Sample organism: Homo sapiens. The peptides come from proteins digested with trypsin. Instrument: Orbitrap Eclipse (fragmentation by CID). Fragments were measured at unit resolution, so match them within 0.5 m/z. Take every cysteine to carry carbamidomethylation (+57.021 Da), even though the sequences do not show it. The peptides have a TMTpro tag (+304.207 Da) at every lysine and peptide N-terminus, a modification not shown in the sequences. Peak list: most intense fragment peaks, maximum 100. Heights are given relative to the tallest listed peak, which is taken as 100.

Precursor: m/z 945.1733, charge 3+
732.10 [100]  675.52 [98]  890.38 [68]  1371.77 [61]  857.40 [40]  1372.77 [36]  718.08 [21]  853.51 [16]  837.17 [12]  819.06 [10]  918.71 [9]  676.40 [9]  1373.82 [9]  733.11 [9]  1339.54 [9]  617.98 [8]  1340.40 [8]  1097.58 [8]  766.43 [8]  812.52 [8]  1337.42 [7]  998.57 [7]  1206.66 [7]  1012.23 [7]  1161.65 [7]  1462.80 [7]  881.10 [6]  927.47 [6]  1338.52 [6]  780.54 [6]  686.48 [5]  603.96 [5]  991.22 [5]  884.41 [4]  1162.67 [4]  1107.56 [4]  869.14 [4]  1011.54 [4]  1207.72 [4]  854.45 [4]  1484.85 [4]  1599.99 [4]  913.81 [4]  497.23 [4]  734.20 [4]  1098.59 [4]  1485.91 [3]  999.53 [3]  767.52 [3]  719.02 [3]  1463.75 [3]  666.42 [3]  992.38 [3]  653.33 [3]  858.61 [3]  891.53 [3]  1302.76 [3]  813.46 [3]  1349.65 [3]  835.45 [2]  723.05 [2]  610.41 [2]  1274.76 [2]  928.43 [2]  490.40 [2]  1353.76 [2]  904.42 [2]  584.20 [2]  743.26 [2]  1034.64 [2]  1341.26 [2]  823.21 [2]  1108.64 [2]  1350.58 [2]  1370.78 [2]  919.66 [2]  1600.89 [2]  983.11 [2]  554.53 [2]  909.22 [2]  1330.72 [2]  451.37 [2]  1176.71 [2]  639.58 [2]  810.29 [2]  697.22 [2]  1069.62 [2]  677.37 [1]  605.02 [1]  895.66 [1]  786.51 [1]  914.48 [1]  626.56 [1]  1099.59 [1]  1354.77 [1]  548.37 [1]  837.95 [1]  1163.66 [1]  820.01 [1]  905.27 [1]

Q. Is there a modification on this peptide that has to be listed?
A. No, nothing to report.

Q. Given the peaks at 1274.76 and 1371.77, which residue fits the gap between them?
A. The step is 97.01; proline (P) has residue mass 97.05 and matches it.

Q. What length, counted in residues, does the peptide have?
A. A total of 19 residues.

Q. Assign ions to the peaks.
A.
* 812.52 = y4
* 927.47 = y5
* 998.57 = y6
* 1161.65 = y7
* 1274.76 = y8
* 1371.77 = y9
* 686.48 = y9++
* 1484.85 = y10
* 1599.99 = y11
* 869.14 = y12++
* 991.22 = y14++
* 1034.64 = y15++
* 490.40 = b2
* 653.33 = b3
* 766.43 = b4
* 853.51 = b5
* 1097.58 = b7
* 617.98 = b8++
* 1349.65 = b9
* 675.52 = b9++
* 1462.80 = b10
* 732.10 = b10++
* 780.54 = b11++
* 837.17 = b12++
* 918.71 = b13++
* 1011.54 = b15++
* 857.40 = b17+++
* 890.38 = b18+++
* 1353.76 = y9-H2O
* 835.45 = b5-H2O
* 1206.66 = a8
* 819.06 = b16+++ or y18-H2O+++
* 767.52 = b4 isotope
* 813.46 = y4 isotope
* 854.45 = b5 isotope
* 928.43 = y5 isotope
* 999.53 = y6 isotope
* 1098.59 = b7 isotope
* 1162.67 = y7 isotope
* 1350.58 = b9 isotope
* 1354.77 = y9-H2O isotope
* 1372.77 = y9 isotope
* 1463.75 = b10 isotope
* 1485.91 = y10 isotope
* 1600.89 = y11 isotope

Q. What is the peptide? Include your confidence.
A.
#1 GQYISPFHDIPIYADKDVF [very high]

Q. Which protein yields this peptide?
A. Inorganic pyrophosphatase (PPA1, Q15181), residues 26 to 44.

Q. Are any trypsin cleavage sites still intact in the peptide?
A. Uncut after K16; total 1.

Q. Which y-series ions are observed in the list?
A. y4, y5, y6, y7, y8, y9, y10, y11, y12, y14 and y15.

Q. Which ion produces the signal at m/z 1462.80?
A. m/z 1462.80 corresponds to b10, i.e. the first 10 residues (GQYISPFHDI), charge 1+.